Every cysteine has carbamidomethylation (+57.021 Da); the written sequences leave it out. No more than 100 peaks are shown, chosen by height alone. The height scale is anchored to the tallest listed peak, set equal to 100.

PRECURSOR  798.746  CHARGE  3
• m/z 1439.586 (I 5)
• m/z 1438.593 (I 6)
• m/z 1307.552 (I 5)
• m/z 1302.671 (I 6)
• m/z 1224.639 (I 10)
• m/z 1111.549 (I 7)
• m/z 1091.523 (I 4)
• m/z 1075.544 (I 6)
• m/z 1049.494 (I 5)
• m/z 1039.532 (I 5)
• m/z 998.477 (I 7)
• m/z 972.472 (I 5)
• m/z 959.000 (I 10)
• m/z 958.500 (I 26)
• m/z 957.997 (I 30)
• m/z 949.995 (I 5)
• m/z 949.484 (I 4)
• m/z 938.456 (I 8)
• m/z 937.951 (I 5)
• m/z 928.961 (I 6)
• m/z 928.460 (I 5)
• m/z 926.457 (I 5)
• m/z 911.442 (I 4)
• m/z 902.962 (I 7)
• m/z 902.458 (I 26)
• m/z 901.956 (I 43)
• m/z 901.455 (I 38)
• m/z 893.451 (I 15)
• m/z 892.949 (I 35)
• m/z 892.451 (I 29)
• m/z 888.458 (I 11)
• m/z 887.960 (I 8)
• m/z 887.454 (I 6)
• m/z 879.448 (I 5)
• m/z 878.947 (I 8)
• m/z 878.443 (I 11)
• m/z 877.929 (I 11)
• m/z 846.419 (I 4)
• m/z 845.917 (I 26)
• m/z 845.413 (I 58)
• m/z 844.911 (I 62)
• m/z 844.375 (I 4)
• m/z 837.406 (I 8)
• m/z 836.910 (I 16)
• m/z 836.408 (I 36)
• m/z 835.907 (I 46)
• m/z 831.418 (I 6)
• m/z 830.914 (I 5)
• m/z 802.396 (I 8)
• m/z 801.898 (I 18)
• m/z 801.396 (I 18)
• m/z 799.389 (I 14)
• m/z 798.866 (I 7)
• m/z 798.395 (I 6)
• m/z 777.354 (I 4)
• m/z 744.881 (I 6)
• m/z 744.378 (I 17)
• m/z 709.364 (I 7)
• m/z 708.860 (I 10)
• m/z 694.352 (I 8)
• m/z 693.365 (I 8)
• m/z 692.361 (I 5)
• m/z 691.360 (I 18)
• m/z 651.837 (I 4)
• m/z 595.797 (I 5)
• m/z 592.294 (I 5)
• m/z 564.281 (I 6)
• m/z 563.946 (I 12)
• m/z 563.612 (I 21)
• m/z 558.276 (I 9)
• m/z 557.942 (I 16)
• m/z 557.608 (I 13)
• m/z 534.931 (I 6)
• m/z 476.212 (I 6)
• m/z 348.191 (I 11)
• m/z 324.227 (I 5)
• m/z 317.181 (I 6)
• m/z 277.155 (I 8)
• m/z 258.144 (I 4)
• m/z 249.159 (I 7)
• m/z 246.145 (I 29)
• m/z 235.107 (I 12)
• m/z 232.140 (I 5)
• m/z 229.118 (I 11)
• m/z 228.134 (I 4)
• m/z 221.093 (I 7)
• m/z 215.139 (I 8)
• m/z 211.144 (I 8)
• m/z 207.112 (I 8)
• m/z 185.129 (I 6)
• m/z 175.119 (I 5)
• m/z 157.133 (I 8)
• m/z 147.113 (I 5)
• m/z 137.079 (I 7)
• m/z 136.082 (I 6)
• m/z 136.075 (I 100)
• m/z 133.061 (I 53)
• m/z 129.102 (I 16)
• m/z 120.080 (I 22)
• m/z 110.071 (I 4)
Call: KNAMFVPHYTLNANSIIYALN [near certain, 99%]
Chemical formula: C110H168N28O30S | Calculated monoisotopic mass: 2393.2202 Da | Explained intensity: 73% | Bond coverage: 13 of 20 | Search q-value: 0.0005 | Protein match: Glycinin G2 (GY2, P04405)
Fragment ions:
110.07,imm H
120.08,imm F
133.06,y1
136.08,imm Y
137.08,imm Y isotope
157.13,int(AL-CO)
185.13,int(AL)
207.11,int(YA-CO)
215.14,int(TL)
228.13,y2-H2O
229.12,y2-NH3
235.11,int(YA)
246.15,y2
249.16,int(IY-CO)
277.16,int(IY)
317.18,y3
348.19,int(IYA)
592.29,b5
651.84,b11++
691.36,b6
692.36,b6 isotope
694.35,y18+++
708.86,b12++
709.36,b12++ isotope
744.38,b13++
744.88,b13++ isotope
801.40,b14++
801.90,b14++ isotope
802.40,b14++ 2nd isotope
835.91,b15-H2O++
836.41,b15-H2O++ isotope
836.91,b15-H2O++ 2nd isotope
837.41,b15-H2O++ 3rd isotope
844.91,b15++
845.41,b15++ isotope
845.92,b15++ 2nd isotope
846.42,b15++ 3rd isotope
892.45,b16-H2O++
892.95,b16-H2O++ isotope
893.45,b16-H2O++ 2nd isotope
901.46,b16++
901.96,b16++ isotope
902.46,b16++ 2nd isotope
902.96,b16++ 3rd isotope
949.48,b17-NH3++
958.00,b17++
958.50,b17++ isotope
959.00,b17++ 2nd isotope
1039.53,b18++
1075.54,y10-NH3
1302.67,b11

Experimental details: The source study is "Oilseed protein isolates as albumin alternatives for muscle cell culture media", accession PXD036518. Sample conditions: organism: Glycine max; material: soybean protein isolate; extract: alkaline extraction, acid precipitation, soluble at pH 7.2, ultrafiltration 3 kDa. The digestion used trypsin. Measured on Orbitrap Exploris 480 (HCD).